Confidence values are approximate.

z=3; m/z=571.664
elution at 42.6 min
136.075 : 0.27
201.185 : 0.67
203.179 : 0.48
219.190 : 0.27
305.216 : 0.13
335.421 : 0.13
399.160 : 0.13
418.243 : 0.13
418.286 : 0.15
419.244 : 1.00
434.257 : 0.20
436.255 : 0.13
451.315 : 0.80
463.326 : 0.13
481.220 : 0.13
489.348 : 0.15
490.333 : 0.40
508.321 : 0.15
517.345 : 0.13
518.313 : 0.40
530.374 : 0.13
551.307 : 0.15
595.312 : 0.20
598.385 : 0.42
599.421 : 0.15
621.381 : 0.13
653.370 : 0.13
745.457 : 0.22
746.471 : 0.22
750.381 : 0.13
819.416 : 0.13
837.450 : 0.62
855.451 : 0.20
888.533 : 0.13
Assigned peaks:
419.244	b1
451.315	y1
837.450	b5-H2O
598.385	y2
490.333	a2
518.313	b2
136.075	imm(Y)
745.457	y3
855.451	b5
305.216	intact tag
653.370	a3
750.381	b4-H2O
Plausible peptides: {"[+304.2054]-NVYSSIFFK[+304.2054]": "99%"}
PTMs: an iTRAQ 8-plex tag on the N-terminus and an iTRAQ 8-plex tag on K9 | Calculated monoisotopic mass: 1711.9759 Da | Share of listed intensity explained: 53% | Bond coverage: 6 of 8 | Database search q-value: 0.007 | Observed mass: 1711.970 Da | Stretches of unproven order: Y3-S5

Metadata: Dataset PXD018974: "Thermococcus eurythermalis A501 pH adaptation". The sample originates from Thermococcus eurythermalis. Sample details: strain: A501; material: cells; medium: Thermococcales rich medium; time: mid-exponential phase; mixed conditions: pH 4, pH 7 (control), pH 9; genome: CP008887-CP008888. Proteins were subjected to digestion with trypsin. Mass spectrometer used: TripleTOF 5600.